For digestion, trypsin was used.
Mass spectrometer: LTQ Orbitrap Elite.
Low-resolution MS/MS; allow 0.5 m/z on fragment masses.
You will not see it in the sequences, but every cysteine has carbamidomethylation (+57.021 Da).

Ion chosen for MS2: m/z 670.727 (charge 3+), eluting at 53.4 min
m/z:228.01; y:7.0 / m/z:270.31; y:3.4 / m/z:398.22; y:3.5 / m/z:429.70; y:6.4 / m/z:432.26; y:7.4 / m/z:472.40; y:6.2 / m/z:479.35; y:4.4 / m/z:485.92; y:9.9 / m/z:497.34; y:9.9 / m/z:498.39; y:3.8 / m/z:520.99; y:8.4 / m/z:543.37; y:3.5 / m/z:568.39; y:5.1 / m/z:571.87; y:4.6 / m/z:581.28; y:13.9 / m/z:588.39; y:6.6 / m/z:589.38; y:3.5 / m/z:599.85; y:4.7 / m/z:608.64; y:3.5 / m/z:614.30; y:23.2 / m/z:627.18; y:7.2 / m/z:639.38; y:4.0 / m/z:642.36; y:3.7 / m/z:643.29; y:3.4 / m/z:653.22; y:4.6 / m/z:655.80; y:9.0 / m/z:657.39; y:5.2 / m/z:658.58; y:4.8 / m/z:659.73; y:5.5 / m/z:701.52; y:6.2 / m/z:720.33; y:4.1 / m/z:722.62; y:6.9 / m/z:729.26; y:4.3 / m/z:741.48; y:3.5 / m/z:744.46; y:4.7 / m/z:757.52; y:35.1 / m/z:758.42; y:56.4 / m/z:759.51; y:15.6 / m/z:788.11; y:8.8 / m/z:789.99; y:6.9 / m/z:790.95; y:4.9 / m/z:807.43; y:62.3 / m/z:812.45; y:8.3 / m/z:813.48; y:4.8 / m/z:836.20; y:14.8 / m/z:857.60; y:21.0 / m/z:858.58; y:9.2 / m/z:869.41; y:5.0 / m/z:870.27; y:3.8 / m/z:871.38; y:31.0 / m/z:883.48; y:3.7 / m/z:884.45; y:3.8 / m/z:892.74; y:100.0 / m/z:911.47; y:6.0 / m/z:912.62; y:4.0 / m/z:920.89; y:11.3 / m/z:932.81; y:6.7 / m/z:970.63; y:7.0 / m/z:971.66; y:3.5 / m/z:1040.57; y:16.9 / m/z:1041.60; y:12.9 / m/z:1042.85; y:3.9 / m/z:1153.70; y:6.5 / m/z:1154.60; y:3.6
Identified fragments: y4 (432.26), y5 (588.39), y6 (701.52), y7 (758.42), y8 (857.60), y9 (970.63), y9^2+ (485.92), y11^2+ (599.85), y14^2+ (757.52), y15^2+ (807.43), y16^2+ (871.38), y16^3+ (581.28), y17^2+ (920.89), y17^3+ (614.30), b3 (270.31), b4 (398.22), b5 (497.34), b8 (812.45), b10 (1040.57), b10^2+ (520.99), b11 (1153.70), b15^2+ (789.99), y7-17 (741.48), b5-18 (479.35), b5 13C (498.39), y7 13C (759.51), b8 13C (813.48), y8 13C (858.58), y9 13C (971.66), b10 13C (1041.60), b11 13C (1154.60)
Best match: GIVKVGEEVEIVGIRPTSK
Confidence: 99%
Share of listed intensity explained: 61%
Cleavages seen: 11 of 18
Observed mass: 2009.159 Da
Residues whose order the peaks leave open: G1-I2, G6-E8, V9-E10, P16-K19